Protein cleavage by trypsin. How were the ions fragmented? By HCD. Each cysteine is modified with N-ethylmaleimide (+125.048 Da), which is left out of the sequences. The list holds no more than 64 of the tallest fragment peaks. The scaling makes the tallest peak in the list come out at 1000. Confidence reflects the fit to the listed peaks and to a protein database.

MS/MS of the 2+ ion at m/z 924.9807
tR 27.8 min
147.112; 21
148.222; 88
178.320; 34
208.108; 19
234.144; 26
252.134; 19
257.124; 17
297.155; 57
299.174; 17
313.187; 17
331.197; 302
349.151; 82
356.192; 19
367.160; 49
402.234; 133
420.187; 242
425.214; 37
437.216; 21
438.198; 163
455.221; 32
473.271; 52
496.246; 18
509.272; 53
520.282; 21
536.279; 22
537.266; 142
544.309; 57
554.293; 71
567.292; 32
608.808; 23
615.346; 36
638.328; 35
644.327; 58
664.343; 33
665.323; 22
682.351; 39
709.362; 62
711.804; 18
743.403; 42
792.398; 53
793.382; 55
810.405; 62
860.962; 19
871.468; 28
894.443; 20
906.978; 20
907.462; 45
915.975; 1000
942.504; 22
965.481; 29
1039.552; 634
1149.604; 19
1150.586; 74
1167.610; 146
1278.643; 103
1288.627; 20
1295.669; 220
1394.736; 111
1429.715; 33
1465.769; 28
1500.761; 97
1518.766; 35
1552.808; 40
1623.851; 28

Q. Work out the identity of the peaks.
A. y1 at 147.112, b2-H2O at 208.108, y2 at 234.144, internal QQ at 257.124, b3 at 297.155, y3-H2O at 313.187, y3 at 331.197, internal VQQ at 356.192, b4-NH3 at 367.160, y4 at 402.234, internal QQPA at 425.214, b5-H2O at 437.216, b5-NH3 at 438.198, b5 at 455.221, y5 at 473.271, y11^2 at 520.282, b6-H2O at 536.279, b6-NH3 at 537.266, y6 at 544.309, b6 at 554.293, internal PAQQAA at 567.292, y7 at 615.346, b7-H2O at 664.343, b7-NH3 at 665.323, b7 at 682.351, y8 at 743.403, b8-H2O at 792.398, b8-NH3 at 793.382, b8 at 810.405, y9 at 871.468, b9 at 907.462, precursor-H2O^2 at 915.975, y10 at 942.504, y11 at 1039.552, y12-H2O at 1149.604, y12-NH3 at 1150.586, y12 at 1167.610, y13-NH3 at 1278.643, b13-NH3 at 1288.627, y13 at 1295.669, y14 at 1394.736, b15-H2O at 1429.715, y15 at 1465.769, b16-H2O at 1500.761, b16 at 1518.766, y16 at 1552.808, y17 at 1623.851

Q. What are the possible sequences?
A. QPASAVQQPAQQAAAAPSK [99%]